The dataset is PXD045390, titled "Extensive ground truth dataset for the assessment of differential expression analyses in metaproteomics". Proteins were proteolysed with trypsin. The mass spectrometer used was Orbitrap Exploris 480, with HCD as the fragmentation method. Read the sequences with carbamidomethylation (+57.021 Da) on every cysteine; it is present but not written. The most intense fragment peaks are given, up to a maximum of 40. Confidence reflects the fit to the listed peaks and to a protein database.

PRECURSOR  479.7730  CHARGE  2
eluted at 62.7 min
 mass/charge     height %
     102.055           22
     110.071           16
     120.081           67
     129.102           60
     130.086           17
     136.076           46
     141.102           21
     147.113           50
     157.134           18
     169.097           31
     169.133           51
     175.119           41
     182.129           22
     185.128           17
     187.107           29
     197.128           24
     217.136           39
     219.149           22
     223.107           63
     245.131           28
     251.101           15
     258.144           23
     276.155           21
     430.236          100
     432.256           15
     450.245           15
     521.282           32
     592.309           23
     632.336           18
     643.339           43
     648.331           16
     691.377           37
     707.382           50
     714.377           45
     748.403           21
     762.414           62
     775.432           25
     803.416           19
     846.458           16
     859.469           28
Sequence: VPAVSAWTK (99%)
Formula: C45H71N11O12
Mass error: +3.2 ppm
Share of listed intensity explained: 36%
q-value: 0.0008
Precursor neutral mass: 957.531 Da
Order not shown by the fragments: S5-T8
Peak annotations:
- 129.102: y1-H2O
- 130.086: y1-NH3
- 147.113: y1
- 169.133: a2
- 197.128: b2
- 258.144: internal-AVS
- 430.236: y8++
- 592.309: y5
- 691.377: y6
- 762.414: y7
- 859.469: y8